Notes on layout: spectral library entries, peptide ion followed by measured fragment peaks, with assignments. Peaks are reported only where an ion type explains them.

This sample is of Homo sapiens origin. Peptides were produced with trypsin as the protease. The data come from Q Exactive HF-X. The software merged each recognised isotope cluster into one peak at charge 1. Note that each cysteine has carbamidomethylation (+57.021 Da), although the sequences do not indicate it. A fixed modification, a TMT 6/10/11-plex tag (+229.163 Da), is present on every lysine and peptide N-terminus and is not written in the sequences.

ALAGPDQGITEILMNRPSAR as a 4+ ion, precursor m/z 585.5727
<peaks>
[101.07, 0.06] <immonium Q>
[102.05, 0.05] <immonium E>
[104.05, 0.12] <immonium M>
[112.09, 0.04] <immonium R-NH3>
[158.09, 0.05] <y1-NH3>
[175.12, 0.23] <y1>
[230.17, 1.00] <tag ion>
[270.11, 0.10] <internal GPD>
[301.21, 0.08] <b1>
[414.29, 0.17] <b2>
[430.24, 0.05] <y4>
[485.33, 0.21] <b3>
[542.35, 0.33] <b4>
[726.43, 0.05] <a6>
[754.43, 0.07] <b6>
[784.91, 0.05] <y14-NH3^2+>
[814.39, 0.04] <y7-NH3>
[927.48, 0.04] <y8-NH3>
[939.51, 0.11] <b8>
[944.51, 0.05] <y8>
[1057.59, 0.09] <y9>
[1186.63, 0.07] <y10>
[1287.68, 0.27] <y11>
[1400.76, 0.06] <y12>
[1439.77, 0.19] <y13-H2O>
[1457.79, 0.17] <y13>
[1585.84, 0.04] <y14>
</peaks>
Match confidence: 0.99